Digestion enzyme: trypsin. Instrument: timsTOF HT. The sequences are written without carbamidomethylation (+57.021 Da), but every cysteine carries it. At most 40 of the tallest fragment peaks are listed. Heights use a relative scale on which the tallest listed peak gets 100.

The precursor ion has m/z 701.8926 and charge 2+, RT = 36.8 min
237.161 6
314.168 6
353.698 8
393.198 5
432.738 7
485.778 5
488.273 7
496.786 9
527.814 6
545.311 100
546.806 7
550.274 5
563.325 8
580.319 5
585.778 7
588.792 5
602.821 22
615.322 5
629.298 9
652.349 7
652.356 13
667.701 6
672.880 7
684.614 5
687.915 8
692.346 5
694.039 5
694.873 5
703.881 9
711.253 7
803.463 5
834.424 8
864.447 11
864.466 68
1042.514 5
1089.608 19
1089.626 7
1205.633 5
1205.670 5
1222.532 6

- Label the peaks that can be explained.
  864.466 y8, 432.738 y8++, 496.786 y9++ +K, 1089.608 y10 +P, 545.311 y10++, 602.821 y11++ +D, 652.356 y12++ +V, 314.168 b3 +VVD, 563.325 b11++, 488.273 y9-NH3++

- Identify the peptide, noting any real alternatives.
  VVDPKPYLVGGMK
P(correct): 0.99
Competing matches: none